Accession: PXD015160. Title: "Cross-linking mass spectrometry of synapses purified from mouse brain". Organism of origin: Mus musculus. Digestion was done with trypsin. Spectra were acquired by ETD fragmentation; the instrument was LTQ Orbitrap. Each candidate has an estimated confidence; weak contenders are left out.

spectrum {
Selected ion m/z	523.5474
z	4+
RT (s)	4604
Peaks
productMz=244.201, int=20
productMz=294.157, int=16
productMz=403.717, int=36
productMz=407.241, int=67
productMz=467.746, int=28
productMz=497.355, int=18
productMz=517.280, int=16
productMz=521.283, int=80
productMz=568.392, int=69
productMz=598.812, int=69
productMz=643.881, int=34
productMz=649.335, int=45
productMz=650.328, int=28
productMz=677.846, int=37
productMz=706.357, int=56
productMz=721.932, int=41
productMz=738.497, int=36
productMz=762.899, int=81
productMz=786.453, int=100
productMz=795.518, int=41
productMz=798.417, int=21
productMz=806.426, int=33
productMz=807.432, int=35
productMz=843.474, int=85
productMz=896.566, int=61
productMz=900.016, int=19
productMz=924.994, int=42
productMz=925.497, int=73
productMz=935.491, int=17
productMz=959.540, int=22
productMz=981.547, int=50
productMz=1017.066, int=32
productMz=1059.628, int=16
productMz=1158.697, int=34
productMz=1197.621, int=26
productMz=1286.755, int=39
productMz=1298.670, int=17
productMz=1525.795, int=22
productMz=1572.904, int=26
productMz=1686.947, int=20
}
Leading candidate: LLRPALGGTYVQRENLYK [near certain, 99%]
Mods: none | Molecular formula: C95H155N27O26 | Mass error: -1.5 ppm | Share of listed intensity explained: 94% | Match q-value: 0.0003 | From protein: Netrin-G2 (Ntng2, Q8R4F1) | Protein positions: 256-273 | Taxon: Mus musculus | Order not shown by the fragments: R3-P4
Assigned peaks: 294.157 is z2+, 407.241 is z3+, 521.283 is z4+, 650.328 is z5+, 806.426 is z6+, 403.717 is z6++, 467.746 is z7++, 517.280 is z8++, 598.812 is z9++, 649.335 is z10++, 677.846 is z11++, 706.357 is z12++, 762.899 is z13++, 798.417 is z14++, 924.994 is z16++, 244.201 is c2+, 497.355 is c4+, 568.392 is c5+, 738.497 is c7+, 795.518 is c8+, 896.566 is c9+, 1059.628 is c10+, 1158.697 is c11+, 1286.755 is c12+, 643.881 is c12++, 721.932 is c13++, 786.453 is c14++, 843.474 is c15++, 900.016 is c16++, 981.547 is c17++, 807.432 is z6+H+, 935.491 is z7+H+, 1197.621 is z9+H+, 1298.670 is z10+H+, 1525.795 is z13+H+, 925.497 is z16++ M+1